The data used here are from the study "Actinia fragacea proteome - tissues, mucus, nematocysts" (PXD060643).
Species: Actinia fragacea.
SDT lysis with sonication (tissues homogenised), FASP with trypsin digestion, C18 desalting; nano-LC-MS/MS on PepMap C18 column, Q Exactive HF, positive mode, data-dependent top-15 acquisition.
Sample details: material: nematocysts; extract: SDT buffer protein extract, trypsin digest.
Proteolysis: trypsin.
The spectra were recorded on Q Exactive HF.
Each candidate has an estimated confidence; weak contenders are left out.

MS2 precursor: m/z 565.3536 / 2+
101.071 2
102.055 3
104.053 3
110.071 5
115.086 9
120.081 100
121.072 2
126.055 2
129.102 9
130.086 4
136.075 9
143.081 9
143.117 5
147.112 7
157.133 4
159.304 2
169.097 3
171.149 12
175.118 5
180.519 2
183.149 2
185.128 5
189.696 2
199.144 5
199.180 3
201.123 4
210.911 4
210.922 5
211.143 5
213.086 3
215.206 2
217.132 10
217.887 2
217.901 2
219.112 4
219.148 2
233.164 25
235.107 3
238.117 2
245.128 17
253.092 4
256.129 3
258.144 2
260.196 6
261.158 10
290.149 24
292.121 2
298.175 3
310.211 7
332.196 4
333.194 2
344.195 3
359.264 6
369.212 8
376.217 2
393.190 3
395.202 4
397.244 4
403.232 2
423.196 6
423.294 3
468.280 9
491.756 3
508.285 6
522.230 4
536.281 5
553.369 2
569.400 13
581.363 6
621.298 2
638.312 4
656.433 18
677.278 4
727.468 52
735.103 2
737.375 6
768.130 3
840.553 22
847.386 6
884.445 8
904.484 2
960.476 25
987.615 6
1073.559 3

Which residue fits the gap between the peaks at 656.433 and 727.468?
Gap: 71.035 | Match: alanine (A) | Residue mass: 71.037

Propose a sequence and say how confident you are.
AAFLASPLVLK, secure

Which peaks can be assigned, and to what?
{"a2": 115.09, "immonium F": 120.08, "y1-H2O": 129.10, "y1-NH3": 130.09, "b2": 143.08, "y1": 147.11, "int LA-CO": 157.13, "int PL-CO": 183.15, "int LA": 185.13, "int PL": 211.14, "int AF": 219.11, "int FL-CO": 233.16, "int ASP-H2O": 238.12, "int ASP": 256.13, "y2": 260.20, "int FL": 261.16, "b3": 290.15, "int SPL": 298.18, "int PLV": 310.21, "int AFL": 332.20, "y3": 359.26, "int LASP": 369.21, "int SPLV": 397.24, "b4": 403.23, "int PLVL": 423.29, "y5": 569.40, "y6": 656.43, "y7": 727.47, "y8": 840.55, "y9": 987.62}
Probably co-isolated: VVGIDHIPELVEMSR (3+, m/z 565.30): y1 175.12, b2 199.14, y3 393.19, y4 522.23, y5 621.30, y8 960.48, y9 1073.56